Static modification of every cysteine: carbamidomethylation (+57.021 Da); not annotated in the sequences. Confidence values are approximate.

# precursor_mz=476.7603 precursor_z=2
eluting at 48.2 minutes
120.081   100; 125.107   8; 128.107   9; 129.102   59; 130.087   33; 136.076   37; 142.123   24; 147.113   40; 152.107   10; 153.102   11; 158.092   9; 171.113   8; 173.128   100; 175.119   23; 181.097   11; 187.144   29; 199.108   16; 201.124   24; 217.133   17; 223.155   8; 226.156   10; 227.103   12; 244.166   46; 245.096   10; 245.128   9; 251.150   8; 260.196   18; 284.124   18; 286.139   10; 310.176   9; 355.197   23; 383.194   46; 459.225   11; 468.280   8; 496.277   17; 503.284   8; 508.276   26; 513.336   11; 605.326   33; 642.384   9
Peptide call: TVFPPTYK
ID confidence: 99%
Other contenders: none
Modified residues: none
Monoisotopic mass: 951.5066 Da
Mass error: -0.5 ppm
Bond coverage: 5 of 7
Protein match: DNA topoisomerase (traE, B1VJ64)
Protein positions: 71-78
Organism: Proteus mirabilis
Measured neutral mass: 951.506 Da
Fragment ions: 120.081 imm. F, 129.102 y1-18, 130.087 y1-17, 136.076 imm. Y, 147.113 y1, 171.113 internal-PT-28, 173.128 a2, 181.097 internal-PT-18, 199.108 internal-PT, 201.124 b2, 217.133 internal-FP-28, 245.128 internal-FP, 310.176 y2, 459.225 internal-PPTY, 508.276 y4, 605.326 y5

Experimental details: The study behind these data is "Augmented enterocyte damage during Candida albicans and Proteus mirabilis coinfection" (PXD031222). Organisms in this study: Candida albicans and Proteus mirabilis HI4320. Sample conditions: strain: HI4320; medium: KBM cell culture medium; treatment: none (unconditioned medium); time: 5 h. Digestion of the proteins employed trypsin. The measurements were made on Q Exactive HF.